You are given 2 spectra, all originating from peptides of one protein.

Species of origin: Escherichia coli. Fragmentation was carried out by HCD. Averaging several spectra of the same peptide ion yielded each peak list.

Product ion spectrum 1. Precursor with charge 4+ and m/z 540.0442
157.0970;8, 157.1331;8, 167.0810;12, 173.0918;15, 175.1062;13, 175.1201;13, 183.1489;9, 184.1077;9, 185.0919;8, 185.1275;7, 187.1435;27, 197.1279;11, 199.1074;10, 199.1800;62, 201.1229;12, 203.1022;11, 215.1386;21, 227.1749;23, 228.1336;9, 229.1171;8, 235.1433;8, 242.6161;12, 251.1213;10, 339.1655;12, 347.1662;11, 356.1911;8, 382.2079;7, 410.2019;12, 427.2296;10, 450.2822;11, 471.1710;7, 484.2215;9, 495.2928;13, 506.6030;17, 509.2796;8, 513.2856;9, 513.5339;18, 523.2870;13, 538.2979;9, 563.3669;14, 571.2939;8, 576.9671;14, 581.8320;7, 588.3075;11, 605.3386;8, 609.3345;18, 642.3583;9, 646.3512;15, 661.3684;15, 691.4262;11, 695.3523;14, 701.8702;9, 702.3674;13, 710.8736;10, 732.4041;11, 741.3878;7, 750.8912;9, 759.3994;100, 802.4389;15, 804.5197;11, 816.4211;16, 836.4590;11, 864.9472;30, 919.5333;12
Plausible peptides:
1. LLTTPNPEEDKDLQLFRK: 99%
Interpreted peaks: 175.1062 int. TT-CO, 185.0919 int. TT-H2O, 187.1435 int. LT-CO, 197.1279 int. LT-H2O, 199.1074 int. TP, 199.1800 a2, 201.1229 int. DL-CO, 203.1022 int. TT, 215.1386 int. LT, 227.1749 b2, 229.1171 int. DL, 410.2019 int. TPNP, 450.2822 y3, 471.1710 int. PEED, 506.6030 y12³⁺, 563.3669 y4, 576.9671 y14³⁺, 581.8320 y9²⁺, 646.3512 y10²⁺, 691.4262 y5, 701.8702 y11-H2O²⁺, 702.3674 y11-NH3²⁺, 710.8736 y11²⁺, 750.8912 y12-NH3²⁺, 759.3994 y12²⁺, 816.4211 y13²⁺, 864.9472 y14²⁺, 919.5333 y7

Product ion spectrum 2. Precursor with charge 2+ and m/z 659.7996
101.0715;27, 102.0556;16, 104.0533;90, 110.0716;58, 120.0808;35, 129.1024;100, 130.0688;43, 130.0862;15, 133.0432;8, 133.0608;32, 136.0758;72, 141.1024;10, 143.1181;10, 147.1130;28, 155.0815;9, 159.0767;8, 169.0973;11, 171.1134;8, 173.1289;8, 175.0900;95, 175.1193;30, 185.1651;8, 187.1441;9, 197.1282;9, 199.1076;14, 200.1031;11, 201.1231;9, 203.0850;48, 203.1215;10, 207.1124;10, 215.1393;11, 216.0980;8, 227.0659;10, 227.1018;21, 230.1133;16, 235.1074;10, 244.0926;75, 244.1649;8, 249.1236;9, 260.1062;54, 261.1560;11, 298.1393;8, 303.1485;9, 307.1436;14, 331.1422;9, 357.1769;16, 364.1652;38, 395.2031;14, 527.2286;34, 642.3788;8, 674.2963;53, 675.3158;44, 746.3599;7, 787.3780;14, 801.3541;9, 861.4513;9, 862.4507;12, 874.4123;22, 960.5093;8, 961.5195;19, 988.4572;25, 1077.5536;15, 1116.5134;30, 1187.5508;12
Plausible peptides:
1. MAGANSIFYGC(cam)K: 99%
Interpreted peaks: 104.0533 immonium M, 120.0808 immonium F, 129.1024 y1-H2O, 130.0862 y1-NH3, 133.0432 immonium C(cam), 136.0758 immonium Y, 147.1130 y1, 173.1289 int. SI-CO, 175.0900 a2, 200.1031 int. AGA, 201.1231 int. SI, 203.0850 b2, 260.1062 b3, 261.1560 int. IF, 303.1485 a4, 307.1436 y2, 331.1422 b4, 364.1652 y3, 527.2286 y4, 674.2963 y5, 787.3780 y6, 874.4123 y7, 988.4572 y8, 1116.5134 y10, 1187.5508 y11

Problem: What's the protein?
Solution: Biotin synthase (bioB, P12996).

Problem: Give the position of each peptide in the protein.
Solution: MAGANSIFYGCK (278-289), LLTTPNPEEDKDLQLFRK (290-307).

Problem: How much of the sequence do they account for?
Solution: 9% coverage, from 30 of 346 residues.